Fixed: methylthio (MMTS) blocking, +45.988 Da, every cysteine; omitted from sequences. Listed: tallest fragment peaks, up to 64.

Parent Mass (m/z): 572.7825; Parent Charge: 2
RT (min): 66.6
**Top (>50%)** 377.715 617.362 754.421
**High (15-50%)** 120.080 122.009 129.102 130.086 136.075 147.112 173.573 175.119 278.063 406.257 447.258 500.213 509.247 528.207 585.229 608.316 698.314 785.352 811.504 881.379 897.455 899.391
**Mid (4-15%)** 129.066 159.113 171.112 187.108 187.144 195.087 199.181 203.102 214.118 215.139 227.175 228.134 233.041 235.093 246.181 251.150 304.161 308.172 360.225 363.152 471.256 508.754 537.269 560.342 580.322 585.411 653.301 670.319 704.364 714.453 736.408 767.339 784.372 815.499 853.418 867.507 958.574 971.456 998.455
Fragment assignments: 147.11: y1 | 246.18: y2 | 360.23: y3 | 447.26: y4 | 560.34: y5 | 617.36: y6 | 754.42: y7 | 377.72: y7²⁺ | 867.51: y8 | 508.75: y9²⁺ | 537.27: y10²⁺ | 129.07: b2 | 278.06: b3 | 528.21: b5 | 585.23: b6 | 698.31: b7 | 785.35: b8 | 899.39: b9 | 998.46: b10 | 129.10: y1-H2O | 130.09: y1-NH3 | 736.41: y7-H2O | 767.34: b8-H2O | 881.38: b9-H2O | 500.21: a5 | 670.32: a7 | 171.11: int(GL) | 195.09: int(HG) | 214.12: int(NV) | 251.15: int(IH) | 308.17: int(IHG)
Call: AGCIHGLSNVK
Conf.: 99%
Formula: C47H81N15O14S2
Theoretical neutral mass: 1143.5529 Da
Protein: Isocitrate dehydrogenase [NADP], mitochondrial (Idh2, P54071)
Residues: 416-426
Precursor neutral mass: 1143.550 Da
Specificity: one end was not made by the enzyme
Order not shown by the fragments: none

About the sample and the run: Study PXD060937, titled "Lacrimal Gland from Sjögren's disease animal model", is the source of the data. Biological source: Mus musculus. Lacrimal glands lysed in 8 M urea buffer, sonicated; 200 µg protein digested with trypsin/Lys-C on S-Trap; nanoLC (C18, 120 min gradient) on Orbitrap Fusion, DDA top-20 HCD, label-free quantitation. Sample details: material: lacrimal gland; strain: NOR/LtJ (NOD-derived); health: Sjögren's disease model (dry eye); time: 38 weeks of age; extract: urea lysate, S-Trap tryptic digest. For digestion, trypsin was used. Data were collected with HCD fragmentation on Orbitrap Fusion ETD.